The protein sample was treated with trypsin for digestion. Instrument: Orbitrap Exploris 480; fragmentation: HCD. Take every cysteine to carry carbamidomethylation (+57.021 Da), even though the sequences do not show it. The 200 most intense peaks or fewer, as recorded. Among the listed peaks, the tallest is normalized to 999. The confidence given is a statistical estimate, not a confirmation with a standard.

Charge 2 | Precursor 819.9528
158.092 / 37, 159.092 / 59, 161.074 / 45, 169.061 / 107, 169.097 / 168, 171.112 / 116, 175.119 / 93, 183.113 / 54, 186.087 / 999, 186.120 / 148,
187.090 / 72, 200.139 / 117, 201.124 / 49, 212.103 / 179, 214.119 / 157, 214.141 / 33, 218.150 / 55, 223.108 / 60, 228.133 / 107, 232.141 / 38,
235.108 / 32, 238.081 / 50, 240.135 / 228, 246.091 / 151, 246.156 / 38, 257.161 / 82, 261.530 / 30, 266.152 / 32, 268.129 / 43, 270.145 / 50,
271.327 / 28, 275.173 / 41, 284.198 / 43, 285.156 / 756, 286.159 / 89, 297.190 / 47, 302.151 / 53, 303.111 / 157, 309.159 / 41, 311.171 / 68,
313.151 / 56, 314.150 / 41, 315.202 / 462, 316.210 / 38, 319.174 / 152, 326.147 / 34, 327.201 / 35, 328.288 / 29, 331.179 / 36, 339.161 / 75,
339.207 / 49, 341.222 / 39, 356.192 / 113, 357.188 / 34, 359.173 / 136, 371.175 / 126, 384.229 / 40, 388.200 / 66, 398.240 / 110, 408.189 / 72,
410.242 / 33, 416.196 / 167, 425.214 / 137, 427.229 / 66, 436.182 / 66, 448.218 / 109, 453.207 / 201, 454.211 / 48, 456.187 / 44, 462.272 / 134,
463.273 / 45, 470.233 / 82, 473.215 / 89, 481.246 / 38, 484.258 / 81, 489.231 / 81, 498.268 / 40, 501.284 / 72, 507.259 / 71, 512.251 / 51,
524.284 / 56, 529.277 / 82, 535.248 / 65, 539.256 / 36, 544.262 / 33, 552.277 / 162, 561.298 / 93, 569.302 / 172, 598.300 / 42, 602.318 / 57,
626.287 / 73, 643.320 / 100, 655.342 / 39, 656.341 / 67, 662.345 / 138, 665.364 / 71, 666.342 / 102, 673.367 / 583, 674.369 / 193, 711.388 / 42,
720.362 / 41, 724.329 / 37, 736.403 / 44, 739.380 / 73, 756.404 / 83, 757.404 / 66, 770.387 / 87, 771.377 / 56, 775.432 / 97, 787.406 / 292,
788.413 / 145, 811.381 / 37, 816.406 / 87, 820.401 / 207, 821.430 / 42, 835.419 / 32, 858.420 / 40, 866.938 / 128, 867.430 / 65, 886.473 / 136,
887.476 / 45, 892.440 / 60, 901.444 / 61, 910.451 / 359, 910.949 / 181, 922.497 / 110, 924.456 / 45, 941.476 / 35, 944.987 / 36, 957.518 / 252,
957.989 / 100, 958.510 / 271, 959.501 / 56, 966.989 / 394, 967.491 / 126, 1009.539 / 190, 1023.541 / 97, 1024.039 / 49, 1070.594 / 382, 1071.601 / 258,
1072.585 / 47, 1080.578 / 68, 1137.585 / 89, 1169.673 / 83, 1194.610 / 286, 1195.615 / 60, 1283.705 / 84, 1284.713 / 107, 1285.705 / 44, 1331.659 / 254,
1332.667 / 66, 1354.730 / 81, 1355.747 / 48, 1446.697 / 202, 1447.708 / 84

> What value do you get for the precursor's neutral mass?
Using (m/z − 1.00728) × 2, the mass is 1637.891 Da.

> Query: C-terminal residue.
Lysine (K)

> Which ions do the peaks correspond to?
158.092: a2 | 169.061: b2-NH3 | 169.097: internal-PA | 171.112: internal-VA | 186.087: b2 | 187.090: b2 isotope | 200.139: y2-H2O | 201.124: y2-NH3 | 212.103: internal-NP | 214.119: internal-NV | 218.150: y2 | 257.161: a3 | 268.129: b3-NH3 | 284.198: internal-VIA | 285.156: b3 | 286.159: b3 isotope | 297.190: y3-H2O | 311.171: internal-VNP | 315.202: y3 | 326.147: internal-NPN | 327.201: internal-NVI | 339.161: b4-NH3 | 356.192: b4 | 359.173: internal-PNF | 398.240: internal-ANVI | 425.214: internal-VNPN | 453.207: b5-NH3 | 454.211: b5-NH3 isotope | 462.272: y4 | 463.273: y4 isotope | 470.233: b5 | 473.215: internal-NPNF | 552.277: b6-NH3 | 569.302: b6 | 656.341: y6-NH3 | 665.364: b7-NH3 | 673.367: y6 | 674.369: y6 isotope | 736.403: b8-NH3 | 770.387: y7-NH3 | 787.406: y7 | 788.413: y7 isotope | 886.473: y8 | 887.476: y8 isotope | 957.518: y9 | 1070.594: y10 | 1071.601: y10 isotope | 1169.673: y11 | 1283.705: y12 | 1284.713: y12 isotope | 1354.730: y13

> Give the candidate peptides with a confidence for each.
ANVANVIAVNPNFPAK, 0.99

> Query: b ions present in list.
b2, b3, b4, b5 and b6.

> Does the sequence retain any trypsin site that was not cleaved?
There are none.

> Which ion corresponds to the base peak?
m/z: 186.087 | Ion: b2 | Description: the first 2 residues (AN), charge 1+

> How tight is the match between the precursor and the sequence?
The m/z calculates to 819.9517, so the error is +1.3 ppm.